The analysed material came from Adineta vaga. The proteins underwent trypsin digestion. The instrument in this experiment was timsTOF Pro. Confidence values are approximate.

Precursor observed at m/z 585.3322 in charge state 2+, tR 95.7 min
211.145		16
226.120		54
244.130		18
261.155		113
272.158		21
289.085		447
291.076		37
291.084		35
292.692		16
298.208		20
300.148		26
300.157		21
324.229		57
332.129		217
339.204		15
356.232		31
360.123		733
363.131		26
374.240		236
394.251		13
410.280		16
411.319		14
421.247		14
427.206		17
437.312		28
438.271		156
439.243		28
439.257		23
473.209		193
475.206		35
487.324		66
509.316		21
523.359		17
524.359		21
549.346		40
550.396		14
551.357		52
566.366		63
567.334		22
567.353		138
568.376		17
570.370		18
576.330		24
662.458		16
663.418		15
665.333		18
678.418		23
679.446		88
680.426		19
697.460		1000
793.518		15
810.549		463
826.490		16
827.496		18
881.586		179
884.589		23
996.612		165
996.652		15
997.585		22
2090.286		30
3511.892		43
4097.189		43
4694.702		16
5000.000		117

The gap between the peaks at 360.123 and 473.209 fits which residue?
The separation is 113.086, consistent with leucine or isoleucine (L/I) at residue mass 113.084.

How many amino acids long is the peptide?
The peptide has 10 residues.

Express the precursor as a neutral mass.
Evaluating 2 × (m/z − 1.00728) gives 1168.650 Da.

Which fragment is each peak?
| m/z | ion |
|---|---|
| 211.145 | internal-IP |
| 244.130 | y2-NH3 |
| 261.155 | y2 |
| 289.085 | b2 |
| 292.692 | y5^2 |
| 300.157 | internal-DAL |
| 324.229 | internal-LIP |
| 332.129 | a3 |
| 356.232 | y3-H2O |
| 360.123 | b3 |
| 374.240 | y3 |
| 437.312 | internal-LIPI |
| 438.271 | internal-PILN |
| 473.209 | b4 |
| 487.324 | y4 |
| 567.353 | y5-NH3 |
| 576.330 | p-H2O^2 |
| 665.333 | b6-H2O |
| 680.426 | y6-NH3 |
| 697.460 | y6 |
| 793.518 | y7-NH3 |
| 810.549 | y7 |
| 881.586 | y8 |
| 996.612 | y9 |

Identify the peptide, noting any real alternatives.
  (+42.01)-MDALIPILNK: secure, 99%

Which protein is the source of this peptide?
dynamin GTPase (EDS130_LOCUS15321, A0A814HG79, Adineta ricciae), residues 1 to 10; number of other genes with the same peptide: 14.

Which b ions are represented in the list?
b2, b3 and b4.

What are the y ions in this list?
y2, y3, y4, y5, y6, y7, y8 and y9.